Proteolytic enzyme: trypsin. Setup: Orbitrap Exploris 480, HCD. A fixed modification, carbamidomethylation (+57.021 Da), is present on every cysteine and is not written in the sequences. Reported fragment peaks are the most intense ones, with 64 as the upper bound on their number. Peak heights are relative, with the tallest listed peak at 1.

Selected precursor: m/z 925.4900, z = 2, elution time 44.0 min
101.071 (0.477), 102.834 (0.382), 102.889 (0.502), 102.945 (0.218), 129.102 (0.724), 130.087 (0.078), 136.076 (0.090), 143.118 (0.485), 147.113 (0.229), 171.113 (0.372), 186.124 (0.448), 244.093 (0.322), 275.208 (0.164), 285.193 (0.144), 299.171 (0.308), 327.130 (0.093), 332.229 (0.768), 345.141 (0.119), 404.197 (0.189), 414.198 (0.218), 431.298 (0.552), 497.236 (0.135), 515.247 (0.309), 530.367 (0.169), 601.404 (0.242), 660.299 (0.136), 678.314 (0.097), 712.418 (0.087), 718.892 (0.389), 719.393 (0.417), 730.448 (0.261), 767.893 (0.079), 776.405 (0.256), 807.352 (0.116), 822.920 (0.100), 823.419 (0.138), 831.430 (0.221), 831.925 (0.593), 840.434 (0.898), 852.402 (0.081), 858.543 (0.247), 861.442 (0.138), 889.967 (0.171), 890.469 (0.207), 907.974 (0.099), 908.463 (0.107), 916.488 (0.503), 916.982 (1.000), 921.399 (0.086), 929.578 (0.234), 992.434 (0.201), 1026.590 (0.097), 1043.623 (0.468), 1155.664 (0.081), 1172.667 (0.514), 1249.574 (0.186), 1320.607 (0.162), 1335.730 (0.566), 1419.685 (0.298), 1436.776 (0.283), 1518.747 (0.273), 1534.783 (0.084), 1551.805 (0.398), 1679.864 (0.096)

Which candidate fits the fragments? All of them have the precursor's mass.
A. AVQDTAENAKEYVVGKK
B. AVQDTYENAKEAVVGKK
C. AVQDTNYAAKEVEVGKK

Candidate B. In terms of matched b and y ions, the counts are 20 for A, 31 for B and 18 for C.

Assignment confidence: confident
Assignments:
mz,ion
916.982,prec-NH3^2+
840.434,y15^2+
332.229,y3
129.102,y1-H2O
831.925,y15-NH3^2+
1335.730,y12
431.298,y4
1172.667,y11
916.488,prec-H2O^2+
143.118,a2
101.071,imm. Q
1043.623,y10
186.124,int GK
719.393,y13^2+ iso1
1551.805,y14
718.892,y13^2+
171.113,b2
244.093,int QD
515.247,b5
299.171,b3
1419.685,b13
1436.776,y13
1518.747,b14
730.448,y7
776.405,y14^2+
858.543,y8
601.404,y6
929.578,y9
147.113,y1
831.430,y15-H2O^2+
414.198,b4
890.469,y16^2+ iso1
992.434,b9
1249.574,b11
889.967,y16^2+
530.367,y5
275.208,y2
1320.607,b12
285.193,int VGK
660.299,b6-H2O
497.236,b5-H2O
345.141,int QDT
807.352,b7
1026.590,y10-NH3
678.314,b6
1679.864,y15
327.130,int QDT-H2O
136.076,imm. Y
921.399,b8
1534.783,y14-NH3
767.893,y14-NH3^2+
130.087,y1-NH3